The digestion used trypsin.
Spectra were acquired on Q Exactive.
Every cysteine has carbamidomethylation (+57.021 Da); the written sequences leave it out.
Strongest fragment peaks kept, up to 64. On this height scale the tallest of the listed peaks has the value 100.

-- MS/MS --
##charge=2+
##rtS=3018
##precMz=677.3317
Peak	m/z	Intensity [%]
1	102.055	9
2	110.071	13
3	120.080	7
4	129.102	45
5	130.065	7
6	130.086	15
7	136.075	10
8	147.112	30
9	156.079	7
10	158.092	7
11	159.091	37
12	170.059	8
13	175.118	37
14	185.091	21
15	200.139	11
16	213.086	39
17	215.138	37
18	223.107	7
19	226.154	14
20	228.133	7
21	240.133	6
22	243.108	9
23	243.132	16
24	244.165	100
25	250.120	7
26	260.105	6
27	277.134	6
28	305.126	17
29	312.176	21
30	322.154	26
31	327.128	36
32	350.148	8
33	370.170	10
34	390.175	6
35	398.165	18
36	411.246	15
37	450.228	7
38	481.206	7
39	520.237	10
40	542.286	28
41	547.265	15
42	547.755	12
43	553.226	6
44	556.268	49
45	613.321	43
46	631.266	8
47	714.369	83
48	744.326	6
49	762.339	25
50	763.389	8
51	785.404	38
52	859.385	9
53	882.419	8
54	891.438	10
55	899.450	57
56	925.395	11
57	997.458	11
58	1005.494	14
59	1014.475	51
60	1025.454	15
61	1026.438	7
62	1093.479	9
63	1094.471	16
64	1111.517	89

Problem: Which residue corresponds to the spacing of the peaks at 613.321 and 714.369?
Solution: They sit 101.048 apart, and that matches threonine (T) (residue mass 101.048).

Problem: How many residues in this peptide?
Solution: 12 residues long.

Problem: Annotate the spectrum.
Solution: y(1) +R = 175.118 | y(2) +H = 312.176 | y(3) +V = 411.246 | y(4) +M = 542.286 | y(5) +A = 613.321 | y(6) +T = 714.369 | y(7) +A = 785.404 | y(8) +N = 899.450 | y(8)++ = 450.228 | y(9) +D = 1014.475 | y(10) +P = 1111.517 | y(10)++ = 556.268 | b(2) +LE = 243.132 | y(1)-NH3 = 158.092 | y(8)-NH3 = 882.419 | y(9)-NH3 = 997.458 | y(10)-H2O++ = 547.265 | y(10)-NH3++ = 547.755 | b(9)-H2O = 925.395 | b(10)-NH3 = 1025.454 | a(2) = 215.138 | internal PD-CO = 185.091 | internal PD = 213.086 | internal PDN = 327.128 | internal PDNA = 398.165 | imm E = 102.055 | imm H = 110.071

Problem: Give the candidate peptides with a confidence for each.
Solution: LEPDNATAMVHR
Estimated confidence: confident, 99%